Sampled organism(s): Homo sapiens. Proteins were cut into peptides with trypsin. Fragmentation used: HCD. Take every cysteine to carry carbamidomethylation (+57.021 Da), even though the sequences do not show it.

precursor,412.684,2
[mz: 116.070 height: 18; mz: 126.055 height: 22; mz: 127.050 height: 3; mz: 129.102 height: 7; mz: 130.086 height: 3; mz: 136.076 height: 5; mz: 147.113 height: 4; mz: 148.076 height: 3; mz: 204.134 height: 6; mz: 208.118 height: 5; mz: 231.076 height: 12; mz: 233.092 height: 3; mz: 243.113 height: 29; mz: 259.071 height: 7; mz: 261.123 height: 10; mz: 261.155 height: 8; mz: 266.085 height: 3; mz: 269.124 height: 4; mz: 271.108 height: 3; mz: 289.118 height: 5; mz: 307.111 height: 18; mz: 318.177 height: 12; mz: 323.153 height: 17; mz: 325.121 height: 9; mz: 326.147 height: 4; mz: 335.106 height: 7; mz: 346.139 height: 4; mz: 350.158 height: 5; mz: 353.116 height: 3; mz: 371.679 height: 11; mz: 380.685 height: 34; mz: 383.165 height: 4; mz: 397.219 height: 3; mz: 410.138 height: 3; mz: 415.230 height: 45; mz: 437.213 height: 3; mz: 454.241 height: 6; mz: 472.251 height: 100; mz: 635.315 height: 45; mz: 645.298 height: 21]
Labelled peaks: 147.113 y1 | 204.134 y2 | 261.155 y3 | 318.177 y4 | 415.230 y5 | 208.118 y5^2+ | 472.251 y6 | 635.315 y7 | 353.116 b2 | 410.138 b3 | 129.102 y1-18 | 130.086 y1-17 | 289.118 b2-64 | 335.106 b2-18 | 346.139 b3-64 | 325.121 a2 | 380.685 precursor-64^2+ | 269.124 internal-GPGG | 136.076 Imm-Y
Candidates: {"[+42.0106]-M[+15.9949]YGPGGGK": "99%"}
Chemical formula: C35H53N9O12S | Explained intensity: 60% | Protein's organism: Homo sapiens | Measured neutral mass: 823.353 Da